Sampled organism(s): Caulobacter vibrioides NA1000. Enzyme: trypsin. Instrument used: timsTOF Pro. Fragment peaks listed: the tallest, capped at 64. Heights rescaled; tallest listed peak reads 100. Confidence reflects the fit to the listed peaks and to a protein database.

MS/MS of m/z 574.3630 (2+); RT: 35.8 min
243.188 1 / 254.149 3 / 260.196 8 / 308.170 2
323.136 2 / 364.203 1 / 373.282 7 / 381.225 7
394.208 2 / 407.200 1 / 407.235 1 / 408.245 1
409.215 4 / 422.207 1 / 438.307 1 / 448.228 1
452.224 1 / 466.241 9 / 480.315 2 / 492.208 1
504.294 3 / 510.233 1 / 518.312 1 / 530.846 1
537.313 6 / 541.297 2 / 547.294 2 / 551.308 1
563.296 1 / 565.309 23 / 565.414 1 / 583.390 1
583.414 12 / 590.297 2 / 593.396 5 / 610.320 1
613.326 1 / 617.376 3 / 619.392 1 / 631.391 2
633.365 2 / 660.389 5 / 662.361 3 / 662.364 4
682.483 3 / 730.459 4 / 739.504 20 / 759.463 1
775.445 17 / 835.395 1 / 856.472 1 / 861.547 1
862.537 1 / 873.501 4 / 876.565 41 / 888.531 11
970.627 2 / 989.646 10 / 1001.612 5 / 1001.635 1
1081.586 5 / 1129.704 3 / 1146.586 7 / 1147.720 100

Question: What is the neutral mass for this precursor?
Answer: Evaluating 2 × (m/z − 1.00728) gives 1146.711 Da.

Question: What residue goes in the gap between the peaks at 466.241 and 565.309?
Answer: Gap: 99.068 | Match: valine (V) | Residue mass: 99.068

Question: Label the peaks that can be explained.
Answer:
260.196	y2 +LK
373.282	y3 +L
583.414	y5 +PI
682.483	y6 +V
739.504	y7 +G
876.565	y8 +H
989.646	y9 +L
530.846	y10 2+ +A
409.215	b4
466.241	b5 +G
565.309	b6 +V
662.361	b7 +P
775.445	b8 +I
888.531	b9 +L
1001.612	b10 +L
254.149	b3-H2O
448.228	b5-H2O
547.294	b6-H2O
381.225	a4
537.313	a6
1147.720	precursor
308.170	int LHG

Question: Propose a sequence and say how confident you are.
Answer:
1) SALHGVPILLK: 99%

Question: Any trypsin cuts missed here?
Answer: Zero missed sites.

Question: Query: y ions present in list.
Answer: y2, y3, y5, y6, y7, y8, y9 and y10.

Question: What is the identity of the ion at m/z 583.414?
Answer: The identity of the m/z 583.414 peak is y5: the last 5 residues (PILLK), charge 1+.